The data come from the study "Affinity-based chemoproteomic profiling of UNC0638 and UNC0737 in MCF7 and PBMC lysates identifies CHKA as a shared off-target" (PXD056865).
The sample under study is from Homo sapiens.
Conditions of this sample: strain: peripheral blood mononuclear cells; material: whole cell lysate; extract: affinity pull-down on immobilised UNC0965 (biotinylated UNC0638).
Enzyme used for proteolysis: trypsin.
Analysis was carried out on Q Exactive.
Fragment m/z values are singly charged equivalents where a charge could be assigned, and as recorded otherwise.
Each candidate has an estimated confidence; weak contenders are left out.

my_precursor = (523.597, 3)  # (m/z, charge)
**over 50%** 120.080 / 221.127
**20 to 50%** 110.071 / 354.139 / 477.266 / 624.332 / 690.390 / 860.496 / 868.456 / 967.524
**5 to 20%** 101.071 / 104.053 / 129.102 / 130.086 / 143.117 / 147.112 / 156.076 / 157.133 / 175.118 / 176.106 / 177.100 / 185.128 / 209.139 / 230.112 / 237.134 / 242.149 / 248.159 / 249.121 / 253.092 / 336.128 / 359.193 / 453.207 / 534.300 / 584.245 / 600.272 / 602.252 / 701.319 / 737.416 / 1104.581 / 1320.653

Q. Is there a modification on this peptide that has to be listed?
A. None to report.

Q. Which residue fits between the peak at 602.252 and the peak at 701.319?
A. With a residue mass of 99.068, valine (V) matches the gap of 99.067.

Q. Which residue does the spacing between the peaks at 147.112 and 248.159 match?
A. The gap is 101.047, which matches threonine (T), residue mass 101.048.

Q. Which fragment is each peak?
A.
immonium Q 101.071
immonium M 104.053
immonium H 110.071
immonium F 120.080
y1-H2O 129.102
y1-NH3 130.086
y1 147.112
HV-CO internal 209.139
a2 221.127
TQ internal 230.112
HV internal 237.134
y2 248.159
b2 249.121
DH internal 253.092
TDH-H2O internal 336.128
TDH internal 354.139
y3-NH3 359.193
TDHV internal 453.207
y4 477.266
b5-H2O 584.245
b5 602.252
y5 624.332
b6 701.319
y6 737.416
y7 868.456
y8 967.524
y9 1104.581
y11 1320.653

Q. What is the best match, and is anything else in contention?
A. TFTDHVMLFTQTK (0.99)

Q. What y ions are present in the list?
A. y1, y2, y4, y5, y6, y7, y8, y9 and y11.

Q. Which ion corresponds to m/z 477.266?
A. The peak at m/z 477.266 is assigned to y4, which represents the last 4 residues (TQTK), charge 1+.

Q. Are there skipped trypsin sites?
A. There are none.

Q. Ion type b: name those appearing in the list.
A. b2, b5 and b6.